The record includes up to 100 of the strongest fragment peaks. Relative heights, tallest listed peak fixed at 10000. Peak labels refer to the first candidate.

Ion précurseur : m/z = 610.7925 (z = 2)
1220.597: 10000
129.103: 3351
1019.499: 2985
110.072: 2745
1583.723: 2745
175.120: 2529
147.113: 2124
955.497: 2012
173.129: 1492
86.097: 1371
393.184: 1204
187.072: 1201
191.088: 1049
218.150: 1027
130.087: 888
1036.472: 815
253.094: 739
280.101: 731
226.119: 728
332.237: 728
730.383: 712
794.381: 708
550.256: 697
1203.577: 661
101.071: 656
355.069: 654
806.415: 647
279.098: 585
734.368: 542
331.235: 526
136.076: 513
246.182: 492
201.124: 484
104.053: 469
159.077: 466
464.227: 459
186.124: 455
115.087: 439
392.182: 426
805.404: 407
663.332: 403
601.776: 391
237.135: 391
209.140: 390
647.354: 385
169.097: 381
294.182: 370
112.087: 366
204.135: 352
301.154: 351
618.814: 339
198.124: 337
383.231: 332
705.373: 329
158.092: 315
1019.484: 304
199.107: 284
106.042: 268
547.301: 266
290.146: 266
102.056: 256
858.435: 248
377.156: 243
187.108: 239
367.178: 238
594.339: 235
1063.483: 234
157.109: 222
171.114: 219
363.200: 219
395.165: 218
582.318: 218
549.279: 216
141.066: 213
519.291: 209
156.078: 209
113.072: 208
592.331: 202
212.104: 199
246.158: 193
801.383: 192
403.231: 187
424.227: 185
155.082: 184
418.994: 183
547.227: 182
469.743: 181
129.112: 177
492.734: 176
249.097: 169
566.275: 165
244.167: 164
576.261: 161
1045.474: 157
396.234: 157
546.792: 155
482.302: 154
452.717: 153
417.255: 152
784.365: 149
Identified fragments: y1 +K 147.113 | y2 +G 204.135 | y7 663.332 | y8 +A 734.368 | y9 +A 805.404 | b2 +GE 187.072 | y1-H2O 129.103 | y1-NH3 130.087 | y2-H2O 186.124 | y2-NH3 187.108 | y3-H2O 301.154 | y10-H2O 858.435 | a2 159.077 | immonium L/I 86.097 | immonium E 102.056
Rank 1: GEASAAAIGSSDGK
Match confidence: fairly confident
Modified residues: none
Elemental formula: C48H81N15O22
Calculated mass: 1219.5681 Da
Mass error: +2.0 ppm
Intensity explained: 19%
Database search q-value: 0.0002
Protein: Lipoprotein (SRIMR7_37665, A0ABY3ZC65)
Residues: 446-459
Taxon: Streptomyces rimosus
Neutral mass: 1219.570 Da
Order not shown by the fragments: G1-E2, A3-A5, I8-D12

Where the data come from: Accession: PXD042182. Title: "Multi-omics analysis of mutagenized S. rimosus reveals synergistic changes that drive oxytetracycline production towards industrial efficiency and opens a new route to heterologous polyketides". The sample analysed here came from Streptomyces rimosus subsp. rimosus. Proteolysis was carried out with trypsin. Measured on Q Exactive HF. The software merged each recognised isotope cluster into one peak at charge 1.